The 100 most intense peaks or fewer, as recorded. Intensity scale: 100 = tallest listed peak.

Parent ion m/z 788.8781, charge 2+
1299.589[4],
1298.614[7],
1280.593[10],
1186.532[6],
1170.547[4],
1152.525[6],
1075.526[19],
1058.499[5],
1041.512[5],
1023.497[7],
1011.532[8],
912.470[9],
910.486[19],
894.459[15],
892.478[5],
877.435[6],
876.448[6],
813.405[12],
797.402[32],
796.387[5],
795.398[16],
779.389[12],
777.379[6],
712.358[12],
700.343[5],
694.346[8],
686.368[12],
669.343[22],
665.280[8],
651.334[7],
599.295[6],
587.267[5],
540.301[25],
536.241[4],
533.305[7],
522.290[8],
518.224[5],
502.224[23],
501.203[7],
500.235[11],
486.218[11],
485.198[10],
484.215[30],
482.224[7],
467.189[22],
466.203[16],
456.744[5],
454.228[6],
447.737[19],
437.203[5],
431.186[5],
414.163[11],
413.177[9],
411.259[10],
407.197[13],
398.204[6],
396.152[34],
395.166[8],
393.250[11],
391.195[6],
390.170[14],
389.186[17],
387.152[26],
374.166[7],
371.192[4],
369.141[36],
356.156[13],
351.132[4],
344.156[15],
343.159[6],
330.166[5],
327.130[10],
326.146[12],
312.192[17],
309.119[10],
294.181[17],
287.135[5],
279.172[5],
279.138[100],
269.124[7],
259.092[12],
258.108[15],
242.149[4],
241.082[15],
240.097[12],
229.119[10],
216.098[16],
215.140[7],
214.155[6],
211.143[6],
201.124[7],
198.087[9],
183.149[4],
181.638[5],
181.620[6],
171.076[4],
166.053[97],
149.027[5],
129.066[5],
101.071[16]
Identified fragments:
ion	m/z
y(1)+ +M[Oxidation]	166.053
y(2)+ +I	279.138
y(3)+ +Q	407.197
y(4)+ +E	536.241
y(5)+ +E	665.280
y(9)+	1075.526
b(2)+ +QS	216.098
b(3)+ +Q	344.156
b(4)+ +S	431.186
b(5)+ +A	502.224
b(7)+ +PL	712.358
b(8)+ +T	813.405
b(9)+ +V	912.470
b(10)+ +E	1041.512
b(11)+ +E	1170.547
b(12)+ +Q	1298.614
y(2)-CH4SO+	215.140
y(3)-H2O+	389.186
y(3)-NH3+	390.170
y(4)-H2O+	518.224
y(6)-CH4SO+	700.343
y(9)-CH4SO+	1011.532
y(9)-NH3+	1058.499
b(2)-H2O+	198.087
b(3)-H2O+	326.146
b(3)-NH3+	327.130
b(4)-H2O+	413.177
b(4)-NH3+	414.163
b(5)-H2O+	484.215
b(5)-NH3+	485.198
b(7)-H2O+	694.346
b(8)-H2O+	795.398
b(8)-NH3+	796.387
b(9)-H2O+	894.459
b(10)-H2O+	1023.497
b(12)-H2O+	1280.593
a(1)+	101.071
internal PL-CO	183.149
internal TV	201.124
internal PL	211.143
internal QI-CO	214.155
internal VE	229.119
internal EQ-H2O	240.097
internal EE-H2O	241.082
internal QI	242.149
internal EQ	258.108
internal EE	259.092
internal QSA-H2O	269.124
internal QSA	287.135
internal PLT-H2O	294.181
internal PLT	312.192
internal TVE	330.166
internal EEQ-H2O	369.141
internal EQI	371.192
internal SQSA	374.166
internal EEQ	387.152
internal PLTV	411.259
internal VEEQ	486.218
internal EEQI	500.235
internal PLTVE	540.301
internal PLTVEE	669.343
Peptide: QSQSAPLTVEEQIM[Oxidation] (secure, 99%)
Mods: oxidation on M14
Share of listed intensity explained: 71%
Backbone bonds with an ion: 11 of 13
From protein: ATP synthase subunit alpha, chloroplastic (atpA, P56757)
Position in protein: 423-436
Protein's organism: Arabidopsis thaliana
Neutral mass: 1575.742 Da
Stretches of unproven order: Q1-S2, P6-L7

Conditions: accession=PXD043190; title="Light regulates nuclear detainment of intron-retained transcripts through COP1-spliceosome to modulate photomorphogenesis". Origin (species): Arabidopsis thaliana. The peptides result from digestion with trypsin. Acquisition: HCD on Orbitrap Fusion.